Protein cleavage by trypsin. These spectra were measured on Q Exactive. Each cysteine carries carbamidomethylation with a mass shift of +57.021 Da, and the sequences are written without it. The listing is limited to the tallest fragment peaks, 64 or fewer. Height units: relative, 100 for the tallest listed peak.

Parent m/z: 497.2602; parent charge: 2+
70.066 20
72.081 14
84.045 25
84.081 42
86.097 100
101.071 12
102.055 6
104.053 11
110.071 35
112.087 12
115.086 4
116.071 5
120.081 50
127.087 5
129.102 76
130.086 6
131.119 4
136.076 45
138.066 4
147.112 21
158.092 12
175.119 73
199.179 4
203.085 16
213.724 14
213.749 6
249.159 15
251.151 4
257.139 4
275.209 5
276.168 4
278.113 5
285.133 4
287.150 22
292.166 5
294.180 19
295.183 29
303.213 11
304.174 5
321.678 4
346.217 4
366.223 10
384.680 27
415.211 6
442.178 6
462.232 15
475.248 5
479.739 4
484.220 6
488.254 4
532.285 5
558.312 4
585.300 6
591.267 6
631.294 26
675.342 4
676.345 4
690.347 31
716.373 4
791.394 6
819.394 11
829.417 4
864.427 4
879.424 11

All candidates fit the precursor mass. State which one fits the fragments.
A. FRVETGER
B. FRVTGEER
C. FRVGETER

FRVETGER, candidate A. Matched b and y ion counts: 7 for A, 5 for B and 5 for C.

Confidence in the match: 98%
Matched peaks: y1 at 175.119 | y4 at 462.232 | y5 at 591.267 | b2 at 304.174 | b4 at 532.285 | b6 at 690.347 | b7 at 819.394 | y1-NH3 at 158.092 | y7-NH3 at 829.417 | y7-NH3²⁺ at 415.211 | b2-NH3 at 287.150 | a7 at 791.394 | precursor-H2O²⁺ at 488.254 | immonium V at 72.081 | immonium E-H2O at 84.045 | immonium E at 102.055 | immonium R-NH3 at 112.087 | immonium F at 120.081